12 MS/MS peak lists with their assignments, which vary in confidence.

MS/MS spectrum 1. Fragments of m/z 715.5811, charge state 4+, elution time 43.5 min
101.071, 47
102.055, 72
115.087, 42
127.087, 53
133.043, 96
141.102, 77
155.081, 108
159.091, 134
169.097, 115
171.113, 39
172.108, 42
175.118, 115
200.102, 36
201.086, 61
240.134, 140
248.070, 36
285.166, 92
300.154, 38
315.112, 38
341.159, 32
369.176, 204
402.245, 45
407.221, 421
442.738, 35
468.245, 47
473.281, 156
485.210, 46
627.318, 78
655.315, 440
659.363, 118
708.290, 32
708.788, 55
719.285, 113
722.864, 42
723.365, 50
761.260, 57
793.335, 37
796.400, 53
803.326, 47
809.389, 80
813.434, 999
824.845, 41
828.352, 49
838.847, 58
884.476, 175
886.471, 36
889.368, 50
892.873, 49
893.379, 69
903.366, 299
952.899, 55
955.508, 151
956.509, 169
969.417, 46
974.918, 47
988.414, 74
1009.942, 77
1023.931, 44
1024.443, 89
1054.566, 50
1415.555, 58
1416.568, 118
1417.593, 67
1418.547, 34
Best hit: not identified

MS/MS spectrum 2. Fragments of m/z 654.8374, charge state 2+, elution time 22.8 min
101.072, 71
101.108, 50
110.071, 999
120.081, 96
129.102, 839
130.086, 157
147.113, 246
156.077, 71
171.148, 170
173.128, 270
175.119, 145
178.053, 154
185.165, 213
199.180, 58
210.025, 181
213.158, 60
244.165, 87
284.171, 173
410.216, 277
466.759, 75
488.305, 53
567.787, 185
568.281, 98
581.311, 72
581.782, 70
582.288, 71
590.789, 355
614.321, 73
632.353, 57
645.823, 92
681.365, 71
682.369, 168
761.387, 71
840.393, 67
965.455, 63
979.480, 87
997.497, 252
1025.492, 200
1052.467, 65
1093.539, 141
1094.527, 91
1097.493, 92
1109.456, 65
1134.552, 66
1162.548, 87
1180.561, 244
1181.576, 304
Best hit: KSNFAEALAAHK with a sodium ion in place of a proton (+21.982 Da); the site is not settled
Certainty: highly likely
Peak assignments: [(110.071, "immonium H"), (129.102, "y1-H2O"), (590.789, "y11²⁺"), (997.497, "a10"), (147.113, "y1"), (1180.561, "y11"), (1025.492, "b10"), (284.171, "y2"), (130.086, "y1-NH3"), (1093.539, "y10"), (120.081, "immonium F"), (645.823, "precursor-H2O²⁺"), (1162.548, "b11"), (979.480, "y9"), (582.288, "b11²⁺ M+1"), (761.387, "y7"), (581.782, "b11²⁺"), (101.108, "a1")]

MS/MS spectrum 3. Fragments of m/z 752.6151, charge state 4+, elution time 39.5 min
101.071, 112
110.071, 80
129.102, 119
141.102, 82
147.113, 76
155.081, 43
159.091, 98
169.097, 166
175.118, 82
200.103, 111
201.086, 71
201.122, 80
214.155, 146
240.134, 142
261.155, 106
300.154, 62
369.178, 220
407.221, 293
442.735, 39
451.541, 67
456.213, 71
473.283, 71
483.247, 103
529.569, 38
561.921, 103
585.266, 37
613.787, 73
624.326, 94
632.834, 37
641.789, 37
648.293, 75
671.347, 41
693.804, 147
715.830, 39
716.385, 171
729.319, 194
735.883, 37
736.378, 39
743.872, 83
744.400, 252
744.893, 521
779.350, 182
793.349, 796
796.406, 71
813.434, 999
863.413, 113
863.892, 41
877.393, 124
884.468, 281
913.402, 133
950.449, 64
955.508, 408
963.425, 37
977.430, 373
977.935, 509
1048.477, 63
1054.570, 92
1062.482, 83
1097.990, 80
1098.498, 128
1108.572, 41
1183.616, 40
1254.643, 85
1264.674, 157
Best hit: RGARPSGEPGC(pam)SC(cam)AQPAAEVAAPGWAQVR
Certainty: more likely than not
Peak assignments: [(813.434, "y7"), (793.349, "b15²⁺"), (977.935, "b19²⁺ M+1"), (955.508, "y9"), (977.430, "b19²⁺"), (407.221, "y7²⁺"), (884.468, "y8"), (369.178, "int PAAE"), (729.319, "b14²⁺"), (716.385, "y6"), (169.097, "int PA"), (693.804, "b13²⁺"), (240.134, "int PAA"), (1098.498, "b22²⁺ M+1"), (877.393, "b17²⁺"), (101.071, "immonium Q"), (200.103, "int AQ"), (261.155, "b5-NH3²⁺"), (483.247, "b10²⁺"), (159.091, "immonium W"), (1054.570, "y10"), (1254.643, "y12"), (1062.482, "b21²⁺"), (175.118, "y1"), (141.102, "int PA-CO"), (1097.990, "b22²⁺"), (613.787, "b12²⁺"), (201.086, "int AE"), (473.283, "y4"), (796.406, "y7-NH3"), (300.154, "int AEV"), (155.081, "int PG"), (1183.616, "y11"), (442.735, "y8²⁺"), (585.266, "b17³⁺")]

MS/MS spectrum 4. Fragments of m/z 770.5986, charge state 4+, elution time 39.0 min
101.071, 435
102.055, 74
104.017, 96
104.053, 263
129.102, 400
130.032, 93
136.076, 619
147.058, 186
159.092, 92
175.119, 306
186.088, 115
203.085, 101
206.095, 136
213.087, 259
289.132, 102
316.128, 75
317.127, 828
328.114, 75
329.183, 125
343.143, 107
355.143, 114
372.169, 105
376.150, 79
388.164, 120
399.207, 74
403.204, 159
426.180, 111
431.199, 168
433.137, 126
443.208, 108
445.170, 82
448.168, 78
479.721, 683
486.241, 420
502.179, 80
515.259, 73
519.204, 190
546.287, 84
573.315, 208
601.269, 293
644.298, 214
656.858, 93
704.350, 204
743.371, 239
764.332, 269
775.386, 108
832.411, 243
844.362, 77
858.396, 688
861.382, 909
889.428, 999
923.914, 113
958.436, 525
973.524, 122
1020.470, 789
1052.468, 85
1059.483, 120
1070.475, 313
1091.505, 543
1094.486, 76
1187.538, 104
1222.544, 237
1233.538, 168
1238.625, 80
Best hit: KAEWEVDPDYC(cam)E(me)EVKQTPPYDSSHR
Certainty: less likely
Close rivals: KAEWEVDPDYC(cam)EE(me)VKQTPPYDSSHR [less likely]; KAEWEVDPDYC(cam)EEVK(me)QTPPYDSSHR [less likely]
Peak assignments (best match): [(861.382, "y7"), (858.396, "b7"), (479.721, "y8²⁺"), (136.076, "immonium Y"), (958.436, "y8"), (101.071, "immonium Q"), (486.241, "y4"), (1070.475, "b9"), (175.119, "y1"), (601.269, "y5"), (764.332, "y6"), (213.087, "int DP"), (743.371, "b6"), (644.298, "b5"), (1233.538, "b10"), (431.199, "y7²⁺"), (433.137, "int C(cam)E(me)E"), (329.183, "b3"), (1059.483, "y9"), (923.914, "y15²⁺"), (1187.538, "y10"), (159.092, "immonium W"), (1052.468, "b9-H2O"), (445.170, "int EWE"), (376.150, "int PDY"), (844.362, "y7-NH3"), (328.114, "int DPD"), (316.128, "int EW"), (102.055, "immonium E"), (399.207, "y3"), (515.259, "b4")]

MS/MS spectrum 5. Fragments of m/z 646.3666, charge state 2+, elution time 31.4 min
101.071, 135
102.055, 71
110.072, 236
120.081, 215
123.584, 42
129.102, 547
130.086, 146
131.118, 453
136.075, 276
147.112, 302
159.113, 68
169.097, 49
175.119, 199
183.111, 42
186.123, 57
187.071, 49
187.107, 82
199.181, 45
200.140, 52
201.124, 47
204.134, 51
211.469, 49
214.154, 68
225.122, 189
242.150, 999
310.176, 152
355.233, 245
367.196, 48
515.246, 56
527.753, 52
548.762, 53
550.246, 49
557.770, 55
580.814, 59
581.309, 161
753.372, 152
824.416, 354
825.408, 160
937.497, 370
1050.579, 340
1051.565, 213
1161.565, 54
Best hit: LQLLAK(cam)EEYK
Certainty: about even
Close rivals: LQLLAKEE(cam)YK [less likely]; LQLLAKE(cam)EYK [less likely]
Peak assignments (best match): [(242.150, "b2"), (129.102, "y1-H2O"), (937.497, "y7"), (824.416, "y6"), (1050.579, "y8"), (147.112, "y1"), (136.075, "immonium Y"), (355.233, "b3"), (225.122, "b2-NH3"), (581.309, "y9-NH3²⁺"), (310.176, "y2"), (753.372, "y5"), (130.086, "y1-NH3"), (101.071, "immonium Q"), (102.055, "immonium E"), (214.154, "a2"), (580.814, "y9-H2O²⁺"), (515.246, "int AK(cam)EE"), (550.246, "y4-H2O")]

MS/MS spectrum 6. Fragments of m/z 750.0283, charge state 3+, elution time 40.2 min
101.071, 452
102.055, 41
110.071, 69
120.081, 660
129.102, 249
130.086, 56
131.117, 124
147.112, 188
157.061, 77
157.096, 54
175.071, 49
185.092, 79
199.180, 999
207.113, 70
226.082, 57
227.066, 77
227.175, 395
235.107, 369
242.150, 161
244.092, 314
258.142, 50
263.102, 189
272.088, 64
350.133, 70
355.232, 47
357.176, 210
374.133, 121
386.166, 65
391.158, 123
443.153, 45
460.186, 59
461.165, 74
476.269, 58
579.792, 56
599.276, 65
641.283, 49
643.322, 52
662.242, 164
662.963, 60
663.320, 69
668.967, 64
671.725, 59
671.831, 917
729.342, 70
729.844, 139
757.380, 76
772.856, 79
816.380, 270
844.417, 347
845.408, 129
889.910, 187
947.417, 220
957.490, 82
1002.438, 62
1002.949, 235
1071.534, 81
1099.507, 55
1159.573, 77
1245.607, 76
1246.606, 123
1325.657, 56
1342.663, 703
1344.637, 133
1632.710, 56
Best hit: ILQDFSSDPSSNLSSH(cam)SLEK
Certainty: more likely than not
Peak assignments: [(199.180, "a2"), (671.831, "y12²⁺"), (1342.663, "y12"), (120.081, "immonium F"), (101.071, "immonium Q"), (227.175, "b2"), (235.107, "int FS"), (844.417, "y7"), (244.092, "int QD"), (816.380, "y15²⁺"), (129.102, "y1-H2O"), (1002.949, "y18-NH3²⁺"), (947.417, "y17²⁺"), (357.176, "int LQD"), (263.102, "int DF"), (147.112, "y1"), (889.910, "y16²⁺"), (242.150, "int LQ"), (391.158, "int QDF"), (957.490, "y8"), (1071.534, "y9"), (185.092, "int PS"), (772.856, "y14²⁺"), (157.061, "int SS-H2O"), (1245.607, "y11"), (757.380, "y6"), (729.342, "y13²⁺"), (207.113, "int FS-CO"), (350.133, "int DFS"), (110.071, "immonium H"), (663.320, "y12-NH3²⁺"), (386.166, "int PSSN"), (1002.438, "y18-H2O²⁺"), (476.269, "y4"), (1325.657, "y12-NH3"), (579.792, "y10²⁺"), (130.086, "y1-NH3"), (157.096, "int PS-CO"), (258.142, "y2-H2O"), (175.071, "int SS"), (355.232, "b3"), (102.055, "immonium E")]

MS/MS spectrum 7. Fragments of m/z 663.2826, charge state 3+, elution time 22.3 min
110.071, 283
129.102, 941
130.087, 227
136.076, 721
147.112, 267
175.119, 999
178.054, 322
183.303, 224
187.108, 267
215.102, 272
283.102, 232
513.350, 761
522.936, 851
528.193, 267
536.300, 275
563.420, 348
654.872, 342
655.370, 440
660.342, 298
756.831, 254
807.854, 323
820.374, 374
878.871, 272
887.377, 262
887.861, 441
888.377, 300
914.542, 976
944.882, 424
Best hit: VDC(cam)TQHYELC(cam)SGNQVR + a sodium ion in place of a proton (+21.982 Da) (site open)
Certainty: about even
Peak assignments: [(175.119, "y1"), (136.076, "immonium Y"), (944.882, "y15²⁺"), (820.374, "y7"), (660.342, "y6"), (110.071, "immonium H"), (215.102, "b2"), (878.871, "y14-NH3²⁺"), (528.193, "b8²⁺"), (187.108, "a2"), (887.377, "y14²⁺"), (756.831, "y12²⁺")]

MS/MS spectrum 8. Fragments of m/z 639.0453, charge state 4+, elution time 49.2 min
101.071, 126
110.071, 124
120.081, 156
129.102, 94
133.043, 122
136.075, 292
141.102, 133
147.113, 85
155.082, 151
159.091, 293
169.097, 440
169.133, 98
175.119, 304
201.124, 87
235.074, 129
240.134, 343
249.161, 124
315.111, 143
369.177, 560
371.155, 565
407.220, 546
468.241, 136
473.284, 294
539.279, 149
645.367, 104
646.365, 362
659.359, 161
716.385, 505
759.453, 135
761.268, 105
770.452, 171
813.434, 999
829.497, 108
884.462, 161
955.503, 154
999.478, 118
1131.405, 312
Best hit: PSGEPGC(cam)SC(cam)AQPAAEVAAPGWAQVR
Certainty: highly likely
Error: -0.6 ppm
Explained intensity: 74%
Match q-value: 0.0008
Order taken from the database: P1-E4, P5-Q11, P12-V16, A22-V24
Peak assignments: [(813.434, "y7"), (371.155, "b4"), (369.177, "int PAAE"), (407.220, "y7²⁺"), (716.385, "y6"), (169.097, "int PA"), (240.134, "int PAA"), (1131.405, "b11"), (175.119, "y1"), (473.284, "y4"), (159.091, "immonium W"), (884.462, "y8"), (659.359, "y5"), (955.503, "y9"), (155.082, "int PG"), (539.279, "int PAAEVA"), (315.111, "int PGC(cam)"), (468.241, "int PAAEV"), (141.102, "int PA-CO"), (101.071, "immonium Q"), (133.043, "immonium C(cam)")]

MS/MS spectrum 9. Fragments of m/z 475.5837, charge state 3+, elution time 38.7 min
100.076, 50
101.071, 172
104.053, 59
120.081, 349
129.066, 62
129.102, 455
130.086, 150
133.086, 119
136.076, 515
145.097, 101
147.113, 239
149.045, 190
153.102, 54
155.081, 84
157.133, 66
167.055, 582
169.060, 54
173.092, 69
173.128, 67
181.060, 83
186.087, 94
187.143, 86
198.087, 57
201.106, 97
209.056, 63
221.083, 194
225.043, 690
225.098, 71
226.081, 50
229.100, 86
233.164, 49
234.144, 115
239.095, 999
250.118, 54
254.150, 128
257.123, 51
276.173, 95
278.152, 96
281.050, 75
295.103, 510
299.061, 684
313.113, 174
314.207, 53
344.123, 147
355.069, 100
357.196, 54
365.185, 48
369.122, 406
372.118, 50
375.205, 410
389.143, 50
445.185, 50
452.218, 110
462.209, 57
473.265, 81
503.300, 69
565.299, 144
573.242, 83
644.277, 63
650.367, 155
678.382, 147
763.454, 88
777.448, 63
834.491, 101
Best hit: QNYGQALFKPMK
Certainty: almost certain
Error: +0.7 ppm
Explained intensity: 32%
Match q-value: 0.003
Order taken from the database: Q1-Q5
Peak assignments: [(136.076, "immonium Y"), (129.102, "y1-H2O"), (375.205, "y3"), (120.081, "immonium F"), (147.113, "y1"), (101.071, "a1"), (650.367, "y5"), (130.086, "y1-NH3"), (834.491, "y7"), (278.152, "y2"), (763.454, "y6"), (573.242, "b5-H2O"), (473.265, "y8-NH3²⁺"), (225.098, "b2-H2O"), (503.300, "y4"), (644.277, "b6-H2O"), (104.053, "immonium M"), (357.196, "y3-H2O"), (257.123, "int GQA"), (226.081, "b2-NH3"), (445.185, "b4-H2O"), (389.143, "b3-NH3")]

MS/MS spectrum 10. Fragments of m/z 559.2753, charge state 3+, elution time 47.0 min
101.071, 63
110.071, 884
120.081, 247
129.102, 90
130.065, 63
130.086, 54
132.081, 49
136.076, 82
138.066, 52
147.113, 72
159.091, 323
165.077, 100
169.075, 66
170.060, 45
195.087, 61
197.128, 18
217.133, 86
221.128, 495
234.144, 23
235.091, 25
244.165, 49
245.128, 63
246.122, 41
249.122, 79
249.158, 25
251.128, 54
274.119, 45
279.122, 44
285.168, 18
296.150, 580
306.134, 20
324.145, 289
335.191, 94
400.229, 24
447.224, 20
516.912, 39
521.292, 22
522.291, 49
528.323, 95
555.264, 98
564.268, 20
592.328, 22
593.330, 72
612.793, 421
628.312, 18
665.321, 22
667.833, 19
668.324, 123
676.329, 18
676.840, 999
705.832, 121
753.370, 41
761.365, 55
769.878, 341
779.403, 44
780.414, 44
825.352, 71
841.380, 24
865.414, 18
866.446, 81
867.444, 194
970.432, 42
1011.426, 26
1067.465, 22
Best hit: HWPFMVVNDAGRPK and a sodium ion in place of a proton (+21.982 Da), position not fixed by the fragments
Certainty: highly likely
Peak assignments: [(676.840, "y12²⁺"), (110.071, "immonium H"), (296.150, "a2"), (769.878, "y13²⁺"), (159.091, "immonium W"), (324.145, "b2"), (120.081, "immonium F"), (668.324, "y12-NH3²⁺"), (528.323, "y5"), (129.102, "y1-H2O"), (217.133, "int PF-CO"), (147.113, "y1"), (245.128, "int PF"), (761.365, "y7-H2O"), (130.086, "y1-NH3"), (244.165, "y2"), (306.134, "b2-H2O"), (667.833, "y12-H2O²⁺"), (285.168, "int AGR"), (628.312, "y11²⁺")]

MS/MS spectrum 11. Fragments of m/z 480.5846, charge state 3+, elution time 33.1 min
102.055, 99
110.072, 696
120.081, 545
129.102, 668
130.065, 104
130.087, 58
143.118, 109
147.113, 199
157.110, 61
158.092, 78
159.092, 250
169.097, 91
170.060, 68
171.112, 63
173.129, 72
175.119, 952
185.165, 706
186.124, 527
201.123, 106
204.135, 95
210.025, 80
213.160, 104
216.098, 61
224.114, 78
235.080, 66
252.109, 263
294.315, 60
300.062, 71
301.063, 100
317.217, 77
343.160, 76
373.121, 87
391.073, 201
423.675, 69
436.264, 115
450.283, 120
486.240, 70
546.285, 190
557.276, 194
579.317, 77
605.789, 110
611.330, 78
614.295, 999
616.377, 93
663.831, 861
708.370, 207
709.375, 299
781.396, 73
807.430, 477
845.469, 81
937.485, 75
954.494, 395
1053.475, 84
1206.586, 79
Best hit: no confident match

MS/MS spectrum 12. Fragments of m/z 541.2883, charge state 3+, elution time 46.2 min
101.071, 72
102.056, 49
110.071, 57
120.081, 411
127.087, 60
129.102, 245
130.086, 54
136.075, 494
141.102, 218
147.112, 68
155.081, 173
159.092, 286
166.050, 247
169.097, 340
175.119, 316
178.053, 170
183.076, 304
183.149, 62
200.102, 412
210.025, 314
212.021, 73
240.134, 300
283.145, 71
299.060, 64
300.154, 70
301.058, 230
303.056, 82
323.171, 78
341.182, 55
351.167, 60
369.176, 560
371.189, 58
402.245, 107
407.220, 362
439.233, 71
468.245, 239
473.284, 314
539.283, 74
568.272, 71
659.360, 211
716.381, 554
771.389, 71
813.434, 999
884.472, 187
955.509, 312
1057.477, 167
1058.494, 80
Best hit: AQPAAEVAAPGWAQVR
Certainty: almost certain
Error: +3.6 ppm
Explained intensity: 69%
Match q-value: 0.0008
Order taken from the database: A1-Q2, P3-A5, Q14-V15
Peak assignments: [(813.434, "y7"), (369.176, "int PAAE"), (716.381, "y6"), (200.102, "b2"), (407.220, "y7²⁺"), (169.097, "int PA"), (175.119, "y1"), (473.284, "y4"), (955.509, "y9"), (183.076, "b2-NH3"), (240.134, "int PAA"), (159.092, "immonium W"), (468.245, "int PAAEV"), (141.102, "int PA-CO"), (659.360, "y5"), (884.472, "y8"), (155.081, "int PG"), (402.245, "y3"), (539.283, "int PAAEVA"), (101.071, "immonium Q"), (439.233, "b5"), (568.272, "b6"), (300.154, "int AEV"), (351.167, "b4-NH3"), (127.087, "int PG-CO"), (371.189, "int AAEV"), (102.056, "immonium E")]

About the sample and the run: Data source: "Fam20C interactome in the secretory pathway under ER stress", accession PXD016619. Source species: Homo sapiens. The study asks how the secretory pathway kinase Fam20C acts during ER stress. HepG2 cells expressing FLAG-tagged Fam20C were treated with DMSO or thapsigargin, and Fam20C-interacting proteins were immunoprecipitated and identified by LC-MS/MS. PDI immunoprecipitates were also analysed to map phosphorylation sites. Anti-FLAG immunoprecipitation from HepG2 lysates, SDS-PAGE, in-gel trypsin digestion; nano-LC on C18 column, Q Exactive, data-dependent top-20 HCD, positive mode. enzyme=trypsin. MS instrument: Q Exactive | fragmentation: HCD.